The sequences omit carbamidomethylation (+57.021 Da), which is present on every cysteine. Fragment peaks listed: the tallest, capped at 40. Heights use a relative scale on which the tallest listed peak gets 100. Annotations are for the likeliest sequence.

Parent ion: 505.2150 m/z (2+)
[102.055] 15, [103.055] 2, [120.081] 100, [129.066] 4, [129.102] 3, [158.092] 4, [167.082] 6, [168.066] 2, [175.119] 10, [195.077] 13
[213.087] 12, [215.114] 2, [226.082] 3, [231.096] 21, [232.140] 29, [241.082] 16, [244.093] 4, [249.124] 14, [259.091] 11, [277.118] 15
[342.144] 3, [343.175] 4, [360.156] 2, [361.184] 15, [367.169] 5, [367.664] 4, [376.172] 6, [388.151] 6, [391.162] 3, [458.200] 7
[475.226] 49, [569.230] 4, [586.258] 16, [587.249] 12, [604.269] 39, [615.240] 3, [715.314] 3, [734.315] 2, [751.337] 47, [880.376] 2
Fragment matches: 175.119 is y(1)+ +R, 232.140 is y(2)+ +G, 361.184 is y(3)+ +E, 475.226 is y(4)+ +N, 604.269 is y(5)+ +E, 751.337 is y(6)+ +F, 376.172 is y(6)++, 880.376 is y(7)+ +E, 259.091 is b(2)+ +EE, 158.092 is y(1)-NH3+, 215.114 is y(2)-NH3+, 343.175 is y(3)-H2O+, 458.200 is y(4)-NH3+, 586.258 is y(5)-H2O+, 734.315 is y(6)-NH3+, 367.169 is y(6)-H2O++, 241.082 is b(2)-H2O+, 388.151 is b(3)-H2O+, 102.055 is a(1)+, 231.096 is a(2)+, 226.082 is internal EN-H2O, 244.093 is internal EN, 249.124 is internal EF-CO, 277.118 is internal EF, 391.162 is internal FEN, 120.081 is imm F
Candidates, best first:
* EEFENEGR | 99%
Modifications: none | Molecular formula: C41H60N12O18 | Error: +0.6 ppm | Share of listed intensity explained: 86% | Bonds covered: 7 of 7 | Taxon: Burkholderia thailandensis | Measured neutral mass: 1008.415 Da

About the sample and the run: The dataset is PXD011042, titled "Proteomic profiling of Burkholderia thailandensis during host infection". Organisms in this study: Homo sapiens and Burkholderia thailandensis. Recorded for this sample: extract: total lysate (input); fraction: gel band 9. The digesting enzyme was trypsin. The measurements were made on Q Exactive.